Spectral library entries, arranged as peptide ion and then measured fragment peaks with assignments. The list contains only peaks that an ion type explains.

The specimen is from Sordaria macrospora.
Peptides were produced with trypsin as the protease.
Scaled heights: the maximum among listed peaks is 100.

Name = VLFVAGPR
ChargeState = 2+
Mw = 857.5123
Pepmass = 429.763
#mass/charge	RA	annotation
72.0813	92	imm V
86.0968	89	imm L/I
120.0807	23	imm F
143.1177	39	internal VA-CO
171.1127	13	internal VA
175.1185	9	y1
185.1647	100	a2
213.1596	54	b2
219.1488	18	internal FV-CO
247.1432	6	internal FV
255.1453	8	y2-NH3
272.1673	7	y2
312.1673	5	y3-NH3
329.1931	11	y3
360.2304	7	b3
383.2020	4	y4-NH3
400.2299	47	y4
499.2996	31	y5
646.3657	80	y6
759.4467	6	y7
Confidence in the match: high, 99%